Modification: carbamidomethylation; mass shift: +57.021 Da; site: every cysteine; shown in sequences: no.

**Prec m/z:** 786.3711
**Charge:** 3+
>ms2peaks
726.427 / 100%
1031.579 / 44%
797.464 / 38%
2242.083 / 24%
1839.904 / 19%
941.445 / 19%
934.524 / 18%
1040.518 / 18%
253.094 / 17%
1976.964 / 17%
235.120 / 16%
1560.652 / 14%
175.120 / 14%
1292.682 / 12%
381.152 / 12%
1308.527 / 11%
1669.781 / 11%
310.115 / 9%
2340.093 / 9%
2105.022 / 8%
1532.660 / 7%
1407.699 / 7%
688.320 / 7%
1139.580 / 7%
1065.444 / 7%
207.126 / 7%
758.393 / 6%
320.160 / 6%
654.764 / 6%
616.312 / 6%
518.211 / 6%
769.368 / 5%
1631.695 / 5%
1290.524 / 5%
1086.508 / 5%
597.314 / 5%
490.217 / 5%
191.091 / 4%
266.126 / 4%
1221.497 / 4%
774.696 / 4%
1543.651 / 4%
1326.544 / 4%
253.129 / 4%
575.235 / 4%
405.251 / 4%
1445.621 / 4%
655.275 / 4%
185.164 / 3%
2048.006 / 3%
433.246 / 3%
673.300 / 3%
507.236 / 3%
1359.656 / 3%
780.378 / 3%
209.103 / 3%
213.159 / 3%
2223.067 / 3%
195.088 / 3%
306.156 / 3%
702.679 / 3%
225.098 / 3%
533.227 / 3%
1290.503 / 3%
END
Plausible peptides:
- DHGAHGIFDDSSSPHAPQAALAR (99%)
Modifications: none; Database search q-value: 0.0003; Organism: Streptomyces rimosus
Identified fragments: 175.12 = y1; 195.09 = int HG; 207.13 = int PH-CO; 209.10 = int AH; 225.10 = a2; 235.12 = int PH; 253.09 = b2; 266.13 = int HGA; 306.16 = int PHA; 310.12 = b3; 381.15 = b4; 490.22 = a5; 518.21 = b5; 533.23 = b10^2; 575.24 = b6; 654.76 = b13-H2O^2; 688.32 = b7; 726.43 = y7; 780.38 = precursor-H2O^3; 797.46 = y8; 934.52 = y9; 1031.58 = y10; 1065.44 = b10; 1221.50 = b12-H2O; 1292.68 = y13; 1308.53 = b13-H2O; 1326.54 = b13; 1407.70 = y14; 1532.66 = a15; 1560.65 = b15; 1631.70 = b16; 1839.90 = y18; 1976.96 = y19; 2048.01 = y20; 2105.02 = y21; 2242.08 = y22

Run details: Species: Streptomyces rimosus subsp. rimosus. Proteins were subjected to digestion with trypsin. The instrument was Q Exactive HF. Peaks come from MaxQuant's processed lists, in which most multiply charged fragments are given as 1+.